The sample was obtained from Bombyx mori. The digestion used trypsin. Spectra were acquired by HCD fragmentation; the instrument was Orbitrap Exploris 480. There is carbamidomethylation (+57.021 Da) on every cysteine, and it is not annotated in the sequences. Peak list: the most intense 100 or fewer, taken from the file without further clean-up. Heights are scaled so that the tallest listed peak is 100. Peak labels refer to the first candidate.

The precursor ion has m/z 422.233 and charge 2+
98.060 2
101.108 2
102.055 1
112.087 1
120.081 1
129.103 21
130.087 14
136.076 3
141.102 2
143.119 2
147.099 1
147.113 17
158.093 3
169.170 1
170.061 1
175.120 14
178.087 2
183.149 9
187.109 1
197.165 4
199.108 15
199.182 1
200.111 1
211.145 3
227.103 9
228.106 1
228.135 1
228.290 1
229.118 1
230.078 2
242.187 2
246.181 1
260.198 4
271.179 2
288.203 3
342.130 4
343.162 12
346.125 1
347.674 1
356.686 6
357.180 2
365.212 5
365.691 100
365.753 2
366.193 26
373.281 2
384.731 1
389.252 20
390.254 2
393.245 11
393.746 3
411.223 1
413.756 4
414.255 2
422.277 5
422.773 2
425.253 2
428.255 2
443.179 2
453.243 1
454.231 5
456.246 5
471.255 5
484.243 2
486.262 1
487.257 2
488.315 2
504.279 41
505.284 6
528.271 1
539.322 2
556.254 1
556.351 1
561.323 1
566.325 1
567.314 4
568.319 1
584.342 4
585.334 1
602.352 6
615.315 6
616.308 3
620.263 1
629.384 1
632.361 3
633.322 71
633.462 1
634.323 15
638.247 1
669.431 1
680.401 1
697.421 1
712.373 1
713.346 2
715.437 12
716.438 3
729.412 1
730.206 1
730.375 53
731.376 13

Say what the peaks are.
| m/z | ion |
|---|---|
| 175.120 | y1 +R |
| 288.203 | y2 +L |
| 389.252 | y3 +T |
| 504.279 | y4 +D |
| 633.322 | y5 +E |
| 730.375 | y6 +P |
| 365.691 | y6²⁺ |
| 211.145 | b2 +LP |
| 158.093 | y1-NH3 |
| 271.179 | y2-NH3 |
| 487.257 | y4-NH3 |
| 615.315 | y5-H2O |
| 713.346 | y6-NH3 |
| 356.686 | y6-H2O²⁺ |
| 357.180 | y6-NH3²⁺ |
| 183.149 | a2 |
| 199.108 | internal PE-CO |
| 227.103 | internal PE |
| 342.130 | internal PED |
| 346.125 | internal EDT |
| 443.179 | internal PEDT |
| 102.055 | imm E |
| 112.087 | imm R-NH3 |
| 200.111 | internal PE-CO isotope |
| 228.106 | internal PE isotope |
| 366.193 | y6²⁺ isotope |
| 390.254 | y3 isotope |
| 505.284 | y4 isotope |
| 634.323 | y5 isotope |
| 731.376 | y6 isotope |

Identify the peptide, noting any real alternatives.
LPEDTLR
Match probability: 99%

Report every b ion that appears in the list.
b2.

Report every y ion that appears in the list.
y1, y2, y3, y4, y5 and y6.